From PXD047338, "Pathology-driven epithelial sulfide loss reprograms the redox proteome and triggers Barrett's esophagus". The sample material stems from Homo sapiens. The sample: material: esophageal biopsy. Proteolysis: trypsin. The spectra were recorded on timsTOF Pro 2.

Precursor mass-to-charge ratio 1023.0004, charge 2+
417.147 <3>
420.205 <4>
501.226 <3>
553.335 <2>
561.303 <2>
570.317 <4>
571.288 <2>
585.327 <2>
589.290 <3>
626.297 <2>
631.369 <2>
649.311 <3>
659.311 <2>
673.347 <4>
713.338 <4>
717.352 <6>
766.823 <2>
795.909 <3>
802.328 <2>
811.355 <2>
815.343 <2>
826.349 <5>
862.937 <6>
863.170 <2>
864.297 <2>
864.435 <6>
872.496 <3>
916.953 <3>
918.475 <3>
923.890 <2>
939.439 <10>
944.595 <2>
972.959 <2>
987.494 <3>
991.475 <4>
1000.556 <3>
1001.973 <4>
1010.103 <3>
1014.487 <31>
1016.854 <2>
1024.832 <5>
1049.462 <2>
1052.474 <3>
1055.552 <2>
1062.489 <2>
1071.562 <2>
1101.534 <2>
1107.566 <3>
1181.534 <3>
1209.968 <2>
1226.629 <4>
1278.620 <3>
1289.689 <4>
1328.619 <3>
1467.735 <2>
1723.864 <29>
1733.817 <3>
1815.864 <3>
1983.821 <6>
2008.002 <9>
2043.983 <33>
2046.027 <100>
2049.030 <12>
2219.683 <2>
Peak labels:
* 420.21 = y4
* 561.30 = a6
* 571.29 = b6-H2O
* 589.29 = b6
* 717.35 = b7
* 826.35 = y8
* 864.44 = b8
* 939.44 = y9
* 987.49 = y18²⁺
* 1014.49 = prec-NH3²⁺
* 1328.62 = y12
* 1723.86 = y16
Rank 1: ASYPGLQFEIIAM(+15.99)STTGDK
How sure: 0.90
Elemental formula: C90H141N21O31S
Theoretical neutral mass: 2043.9823 Da
Precursor error: +1.9 ppm
Explained intensity: 26%
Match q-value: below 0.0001
Protein: Porphobilinogen deaminase (HMBS, P08397)
Location: 44-62
Taxon: Homo sapiens
Observed mass: 2043.986 Da
Residues the ladder does not order: S2-Y3, P4-L6, E9-I10, A12-T15, T16-K19